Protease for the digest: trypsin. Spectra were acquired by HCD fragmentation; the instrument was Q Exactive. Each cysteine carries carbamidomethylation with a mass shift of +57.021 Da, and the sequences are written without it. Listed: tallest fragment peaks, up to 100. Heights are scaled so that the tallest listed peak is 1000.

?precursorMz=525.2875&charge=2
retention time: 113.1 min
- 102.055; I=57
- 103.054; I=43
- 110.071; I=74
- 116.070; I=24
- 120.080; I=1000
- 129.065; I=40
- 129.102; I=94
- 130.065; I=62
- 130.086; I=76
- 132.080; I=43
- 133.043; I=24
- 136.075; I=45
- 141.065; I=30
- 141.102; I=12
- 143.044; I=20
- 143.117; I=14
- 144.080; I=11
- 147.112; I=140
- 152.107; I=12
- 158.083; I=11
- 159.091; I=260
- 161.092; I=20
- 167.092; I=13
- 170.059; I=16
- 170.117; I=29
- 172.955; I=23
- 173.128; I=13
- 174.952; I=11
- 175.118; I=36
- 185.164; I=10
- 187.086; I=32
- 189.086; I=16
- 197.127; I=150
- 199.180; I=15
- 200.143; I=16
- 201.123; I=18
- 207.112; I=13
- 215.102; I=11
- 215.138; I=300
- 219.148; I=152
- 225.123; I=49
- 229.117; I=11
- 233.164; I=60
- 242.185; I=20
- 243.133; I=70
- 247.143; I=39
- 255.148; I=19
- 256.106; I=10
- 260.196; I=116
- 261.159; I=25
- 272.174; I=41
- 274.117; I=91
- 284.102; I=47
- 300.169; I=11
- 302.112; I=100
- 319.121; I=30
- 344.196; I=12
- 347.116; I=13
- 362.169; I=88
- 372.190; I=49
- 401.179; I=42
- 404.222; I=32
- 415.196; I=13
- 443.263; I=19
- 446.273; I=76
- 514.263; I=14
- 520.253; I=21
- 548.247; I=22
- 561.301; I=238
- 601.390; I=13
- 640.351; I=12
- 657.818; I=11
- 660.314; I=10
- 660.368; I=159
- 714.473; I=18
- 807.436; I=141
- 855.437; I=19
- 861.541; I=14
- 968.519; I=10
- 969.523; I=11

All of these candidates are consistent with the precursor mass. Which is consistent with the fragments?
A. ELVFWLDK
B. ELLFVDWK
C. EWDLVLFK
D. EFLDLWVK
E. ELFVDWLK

The answer is E.

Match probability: 99%
Annotated peaks:
147.112	y1
260.196	y2
446.273	y3
561.301	y4
660.368	y5
807.436	y6
404.222	y6++
243.133	b2
129.102	y1-H2O
130.086	y1-NH3
242.185	y2-H2O
225.123	b2-H2O
372.190	b3-H2O
102.055	a1
215.138	a2
215.102	internal-VD
219.148	internal-FV-CO
233.164	internal-LF-CO
247.143	internal-FV
261.159	internal-LF
272.174	internal-WL-CO
274.117	internal-DW-CO
300.169	internal-WL
302.112	internal-DW
362.169	internal-FVD
401.179	internal-VDW
415.196	internal-DWL
514.263	internal-VDWL
548.247	internal-FVDW
120.080	imm. F
159.091	imm. W